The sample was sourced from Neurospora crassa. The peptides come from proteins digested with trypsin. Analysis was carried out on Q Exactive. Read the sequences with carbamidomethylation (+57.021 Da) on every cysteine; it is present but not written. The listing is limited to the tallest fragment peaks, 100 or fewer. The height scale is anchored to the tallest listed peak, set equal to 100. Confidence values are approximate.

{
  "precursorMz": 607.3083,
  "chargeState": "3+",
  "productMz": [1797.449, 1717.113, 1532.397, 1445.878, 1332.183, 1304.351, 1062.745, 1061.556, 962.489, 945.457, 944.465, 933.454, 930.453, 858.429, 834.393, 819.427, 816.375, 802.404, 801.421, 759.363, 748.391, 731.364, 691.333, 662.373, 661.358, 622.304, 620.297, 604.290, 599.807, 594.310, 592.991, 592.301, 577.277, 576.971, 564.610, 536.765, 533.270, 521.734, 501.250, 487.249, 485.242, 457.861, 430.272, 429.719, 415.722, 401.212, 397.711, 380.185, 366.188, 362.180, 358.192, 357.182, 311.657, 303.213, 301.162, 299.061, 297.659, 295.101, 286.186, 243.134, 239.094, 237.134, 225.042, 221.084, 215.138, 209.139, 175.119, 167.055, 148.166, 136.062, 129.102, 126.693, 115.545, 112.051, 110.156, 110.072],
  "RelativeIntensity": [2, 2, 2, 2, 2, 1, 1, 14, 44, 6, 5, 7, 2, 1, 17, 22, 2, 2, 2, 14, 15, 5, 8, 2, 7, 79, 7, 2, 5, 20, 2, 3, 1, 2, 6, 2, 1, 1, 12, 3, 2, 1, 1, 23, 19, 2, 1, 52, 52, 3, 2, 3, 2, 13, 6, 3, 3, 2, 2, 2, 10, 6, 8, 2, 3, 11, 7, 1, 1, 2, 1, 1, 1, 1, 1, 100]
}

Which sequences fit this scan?
  GSRPSHHVE(me)ASGSVDRK, 0.90

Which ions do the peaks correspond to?
110.072 [Imm-H]; 129.102 [y1-H2O]; 209.139 [internal-HV-CO]; 215.138 [internal-VE(me)-CO]; 237.134 [internal-HV]; 243.134 [internal-VE(me)]; 286.186 [y2-NH3]; 301.162 [b3]; 303.213 [y2]; 311.657 [b6++]; 366.188 [y7-NH3++]; 380.185 [b7++]; 401.212 [y3-NH3]; 429.719 [b8++]; 485.242 [b5]; 501.250 [b9++]; 536.765 [b10++]; 594.310 [a6]; 599.807 [y11++]; 604.290 [b6-H2O]; 622.304 [b6]; 661.358 [y6]; 731.364 [y7-NH3]; 748.391 [y7]; 759.363 [b7]; 801.421 [y8-H2O]; 802.404 [y8-NH3]; 819.427 [y8]; 858.429 [b8]; 944.465 [y9-H2O]; 945.457 [y9-NH3]; 962.489 [y9]; 1061.556 [y10]

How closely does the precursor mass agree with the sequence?
Theoretical m/z 607.3101; mass error -3.0 ppm.